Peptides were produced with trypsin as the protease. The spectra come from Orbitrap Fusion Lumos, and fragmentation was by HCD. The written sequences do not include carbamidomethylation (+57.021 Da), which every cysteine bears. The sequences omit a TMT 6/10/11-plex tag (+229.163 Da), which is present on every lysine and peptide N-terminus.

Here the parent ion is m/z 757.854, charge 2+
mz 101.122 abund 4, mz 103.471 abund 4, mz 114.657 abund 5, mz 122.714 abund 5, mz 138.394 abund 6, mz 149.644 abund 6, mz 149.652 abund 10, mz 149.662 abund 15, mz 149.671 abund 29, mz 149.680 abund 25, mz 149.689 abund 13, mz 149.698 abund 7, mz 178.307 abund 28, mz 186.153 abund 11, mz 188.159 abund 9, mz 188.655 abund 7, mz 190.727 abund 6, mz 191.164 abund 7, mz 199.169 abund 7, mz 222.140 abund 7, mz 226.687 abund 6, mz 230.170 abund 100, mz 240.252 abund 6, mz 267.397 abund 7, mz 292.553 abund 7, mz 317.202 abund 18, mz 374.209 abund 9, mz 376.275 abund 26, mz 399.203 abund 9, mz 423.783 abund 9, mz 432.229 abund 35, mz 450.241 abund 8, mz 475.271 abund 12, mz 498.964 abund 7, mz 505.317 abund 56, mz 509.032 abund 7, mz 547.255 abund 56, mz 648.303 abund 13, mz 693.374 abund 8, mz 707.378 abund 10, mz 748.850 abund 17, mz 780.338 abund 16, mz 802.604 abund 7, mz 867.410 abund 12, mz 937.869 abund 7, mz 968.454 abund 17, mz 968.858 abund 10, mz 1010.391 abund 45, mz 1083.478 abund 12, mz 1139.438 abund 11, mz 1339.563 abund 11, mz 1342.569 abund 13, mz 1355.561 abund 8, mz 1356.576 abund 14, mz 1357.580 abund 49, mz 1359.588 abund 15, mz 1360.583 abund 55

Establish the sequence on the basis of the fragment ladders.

The precursor ion at m/z 757.854 carries charge 2+, so its neutral mass is 1513.693 Da.

y ladder, starting at 19.018 for water plus a proton, read from the C-terminus:
y1 376.275: +357.257 = K(+229.16)
y2 505.317: +129.042 = E
y4 707.378: +202.061 = a gap consistent with A + M, or D + S
y5 867.410: +160.032 = C(+57.02)
y6 968.454: +101.044 = T
y7 1083.478: +115.024 = D
Step from the last y ion to MH+: 431.22 = a gap consistent with A + M, or D + S, after taking off the terminal +229.16

b series, read from the N-terminus, beginning at a proton (1.007):
b1 317.202: +316.195 = S with the terminal +229.16
b2 432.229: +115.027 = D
b3 547.255: +115.026 = D
b4 648.303: +101.048 = T
b ion 1010.391: +362.088 = a gap, left open
b ion 1139.438: +129.047 = E
From the final b ion to the whole peptide (MH+ minus water): 357.25 = K(+229.16)

Partial sequence: SDDTC{202.061}EK.

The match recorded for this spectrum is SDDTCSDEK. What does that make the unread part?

Gap 202.061 -> SD (202.059)
Calculated mass 1513.697 Da; observed 1513.693 Da.

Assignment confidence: 99%
Peaks accounted for: whole tag 230.170 | b1 317.202 | y1 376.275 | b2 432.229 | y2 505.317 | b3 547.255 | b4 648.303 | y4 707.378 | p-H2O++ 748.850 | y5 867.410 | y6 968.454 | b7 1010.391 | y7 1083.478 | b8 1139.438